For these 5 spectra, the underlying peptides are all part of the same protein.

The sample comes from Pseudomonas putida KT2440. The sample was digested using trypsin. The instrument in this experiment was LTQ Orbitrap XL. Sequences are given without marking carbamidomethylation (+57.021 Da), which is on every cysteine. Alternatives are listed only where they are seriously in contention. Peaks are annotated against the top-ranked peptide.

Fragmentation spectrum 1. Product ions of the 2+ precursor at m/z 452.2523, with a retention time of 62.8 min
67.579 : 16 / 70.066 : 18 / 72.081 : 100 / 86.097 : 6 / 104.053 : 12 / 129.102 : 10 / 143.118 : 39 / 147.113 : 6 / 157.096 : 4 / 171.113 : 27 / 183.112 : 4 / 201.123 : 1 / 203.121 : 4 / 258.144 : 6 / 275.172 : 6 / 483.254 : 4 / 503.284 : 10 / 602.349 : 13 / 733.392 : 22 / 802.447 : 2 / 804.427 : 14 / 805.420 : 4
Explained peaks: 147.11 (y1 +K); 275.17 (y2 +Q); 503.28 (y4 +EV); 602.35 (y5 +V); 733.39 (y6 +M); 804.43 (y7 +A); 171.11 (b2 +VA); 129.10 (y1-18); 258.14 (y2-17); 143.12 (a2); 72.08 (V immonium); 104.05 (M immonium)
Proposed peptide: VAMVEVQK (confidence 99%)

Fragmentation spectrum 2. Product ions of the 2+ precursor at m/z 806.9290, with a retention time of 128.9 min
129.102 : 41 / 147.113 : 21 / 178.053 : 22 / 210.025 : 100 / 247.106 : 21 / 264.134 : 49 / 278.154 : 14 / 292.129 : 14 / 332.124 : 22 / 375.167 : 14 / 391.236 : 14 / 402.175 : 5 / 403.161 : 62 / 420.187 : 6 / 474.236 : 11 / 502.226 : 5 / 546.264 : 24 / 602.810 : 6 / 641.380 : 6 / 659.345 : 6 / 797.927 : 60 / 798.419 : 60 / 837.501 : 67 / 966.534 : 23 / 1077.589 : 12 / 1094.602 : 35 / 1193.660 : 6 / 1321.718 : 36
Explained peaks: 147.11 (y1 +K); 278.15 (y2 +M); 391.24 (y3 +L); 641.38 (y5 +HI); 837.50 (y7 +PV); 966.53 (y8 +E); 1094.60 (y9 +Q); 1193.66 (y10 +V); 1321.72 (y12 +GA); 292.13 (b2 +QY); 420.19 (b4 +GA); 129.10 (y1-18); 332.12 (b3-17); 402.18 (b4-18); 403.16 (b4-17); 502.23 (b5-17); 546.26 (b10-18^2+); 602.81 (b11-18^2+); 659.35 (b12-18^2+); 264.13 (a2); 797.93 (parent-18^2+); 798.42 (parent-17^2+)
Proposed peptide: QYGAVQEPVHILMK (confidence 99%)

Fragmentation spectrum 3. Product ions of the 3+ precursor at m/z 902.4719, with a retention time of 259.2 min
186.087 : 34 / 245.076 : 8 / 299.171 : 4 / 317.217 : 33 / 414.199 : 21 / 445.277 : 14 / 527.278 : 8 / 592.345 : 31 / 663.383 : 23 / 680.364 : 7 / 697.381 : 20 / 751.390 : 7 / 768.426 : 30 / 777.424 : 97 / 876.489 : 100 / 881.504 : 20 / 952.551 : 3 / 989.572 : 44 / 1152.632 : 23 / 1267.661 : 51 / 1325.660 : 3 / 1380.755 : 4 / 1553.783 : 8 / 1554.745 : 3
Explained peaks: 317.22 (y3 +GLK); 445.28 (y4 +Q); 592.35 (y5 +F); 663.38 (y6 +A); 777.42 (y7 +N); 876.49 (y8 +V); 989.57 (y9 +L); 1152.63 (y10 +Y); 1267.66 (y11 +D); 1380.76 (y12 +I); 186.09 (b2 +AN); 299.17 (b3 +I); 414.20 (b4 +D); 527.28 (b5 +L); 697.38 (b7 +GL); 768.43 (b8 +A); 881.50 (b9 +L); 952.55 (b10 +A); 1325.66 (b13 +EDE); 1553.78 (b15 +ID); 680.36 (b7-17); 751.39 (b8-17); 245.08 (internal-ED)
Proposed peptide: ANIDLGLALAEDEIDYLVNAFQGLK (confidence 95%)

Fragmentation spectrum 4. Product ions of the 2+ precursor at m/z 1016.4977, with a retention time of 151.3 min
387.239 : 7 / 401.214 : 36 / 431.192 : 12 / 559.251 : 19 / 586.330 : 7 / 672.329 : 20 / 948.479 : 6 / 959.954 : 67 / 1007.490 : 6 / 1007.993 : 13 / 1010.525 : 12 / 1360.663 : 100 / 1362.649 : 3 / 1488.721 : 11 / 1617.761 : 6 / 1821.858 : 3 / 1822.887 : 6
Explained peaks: 401.21 (y3 +PER); 586.33 (y5 +GK); 1360.66 (y11); 1488.72 (y12 +Q); 1617.76 (y13 +E); 1821.86 (y15 +GF); 959.95 (y16^2+ +P); 672.33 (b6); 1007.49 (parent-18^2+); 1007.99 (parent-17^2+); 431.19 (internal-PGFE); 559.25 (internal-PGFEQ)
Proposed peptide: IPGFEQPWEQAYGKPER (confidence 99%)

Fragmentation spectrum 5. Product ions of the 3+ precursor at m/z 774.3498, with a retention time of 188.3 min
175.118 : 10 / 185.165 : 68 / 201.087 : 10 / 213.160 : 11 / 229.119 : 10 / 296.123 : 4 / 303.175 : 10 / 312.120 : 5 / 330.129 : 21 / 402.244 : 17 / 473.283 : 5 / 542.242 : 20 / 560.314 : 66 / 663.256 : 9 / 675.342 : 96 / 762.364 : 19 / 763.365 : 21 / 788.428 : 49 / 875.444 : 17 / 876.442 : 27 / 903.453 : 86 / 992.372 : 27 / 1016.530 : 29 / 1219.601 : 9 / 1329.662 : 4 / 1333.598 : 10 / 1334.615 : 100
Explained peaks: 175.12 (y1 +R); 303.18 (y2 +Q); 402.24 (y3 +V); 473.28 (y4 +A); 560.31 (y5 +S); 675.34 (y6 +D); 788.43 (y7 +L); 903.45 (y8 +D); 1016.53 (y9 +L); 1329.66 (y12 +PSE); 201.09 (b2 +EA); 330.13 (b3 +E); 992.37 (b9); 312.12 (b3-18); 229.12 (internal-LD); 542.24 (internal-PSELD)
Proposed peptide: EAELGDDFDPSELDLDSAVQR (confidence 99%)

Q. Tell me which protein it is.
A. Phosphoribosylformylglycinamidine synthase (purL, Q88P16).

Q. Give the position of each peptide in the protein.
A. ANIDLGLALAEDEIDYLVNAFQGLK (172-196), QYGAVQEPVHILMK (277-290), IPGFEQPWEQAYGKPER (340-356), EAELGDDFDPSELDLDSAVQR (617-637), VAMVEVQK (1173-1180).

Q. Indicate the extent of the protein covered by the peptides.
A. 85 of 1299 residues (7%).